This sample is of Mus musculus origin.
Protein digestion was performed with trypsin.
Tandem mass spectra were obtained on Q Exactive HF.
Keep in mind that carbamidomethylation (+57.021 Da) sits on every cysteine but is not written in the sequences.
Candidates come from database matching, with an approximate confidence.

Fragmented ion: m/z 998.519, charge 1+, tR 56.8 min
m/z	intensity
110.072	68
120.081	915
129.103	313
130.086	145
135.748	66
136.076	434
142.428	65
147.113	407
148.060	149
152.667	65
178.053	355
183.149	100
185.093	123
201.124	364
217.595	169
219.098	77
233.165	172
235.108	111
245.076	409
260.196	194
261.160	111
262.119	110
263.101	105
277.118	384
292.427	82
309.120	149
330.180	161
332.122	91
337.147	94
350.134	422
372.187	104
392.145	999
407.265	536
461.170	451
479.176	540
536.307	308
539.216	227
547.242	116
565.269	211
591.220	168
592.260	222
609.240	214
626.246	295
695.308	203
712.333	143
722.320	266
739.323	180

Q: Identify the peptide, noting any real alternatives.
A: ISFDEFIK
How sure: 0.99
Close rivals: none close

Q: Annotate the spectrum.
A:
  120.081 immonium F
  129.103 y1-H2O
  147.113 y1
  201.124 b2
  260.196 y2
  332.122 internal SFD-H2O
  350.134 internal SFD
  392.145 internal FDE
  407.265 y3
  479.176 internal SFDE
  536.307 y4
  539.216 internal FDEF
  592.260 b5
  739.323 b6

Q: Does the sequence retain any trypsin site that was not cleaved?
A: Missed cleavages: none.

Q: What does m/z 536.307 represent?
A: m/z 536.307 is assigned as y4, that is, the last 4 residues (EFIK), charge 1+.

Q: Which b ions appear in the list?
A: b2, b5 and b6.